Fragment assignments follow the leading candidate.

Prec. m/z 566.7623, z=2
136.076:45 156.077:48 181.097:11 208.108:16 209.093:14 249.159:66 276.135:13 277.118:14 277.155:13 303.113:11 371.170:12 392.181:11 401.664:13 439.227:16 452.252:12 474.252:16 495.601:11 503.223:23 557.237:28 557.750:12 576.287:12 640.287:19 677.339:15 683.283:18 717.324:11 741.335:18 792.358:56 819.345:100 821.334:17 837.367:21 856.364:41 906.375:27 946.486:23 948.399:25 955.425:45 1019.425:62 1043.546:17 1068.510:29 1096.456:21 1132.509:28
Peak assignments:
mz,ion
156.077,y1 +H
303.113,y2 +M[+15.9949]
503.223,y4 +SL
640.287,y5 +H
741.335,y6 +T
371.170,y6²⁺
856.364,y7 +D
1019.425,y8 +Y
277.155,b2 +IY
392.181,b3 +D
717.324,b6 +THS
439.227,y4-CH4SO
576.287,y5-CH4SO
677.339,y6-CH4SO
955.425,y8-CH4SO
249.159,a2
557.750,precursor-H2O²⁺
1132.509,precursor
136.076,imm. Y
Ranking: {"IYDTHSLM[+15.9949]H": 0.99}
PTMs: oxidation on M8; Monoisotopic mass: 1131.5019 Da; Precursor error: +7.2 ppm; Share of listed intensity explained: 50%; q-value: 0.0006; Taxon: Homo sapiens; Measured neutral mass: 1131.510 Da

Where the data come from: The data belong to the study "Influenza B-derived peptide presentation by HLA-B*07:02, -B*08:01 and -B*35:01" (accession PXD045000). Sample from Homo sapiens. The peptides were measured without protease digestion. Mass spectrometer used: Q Exactive.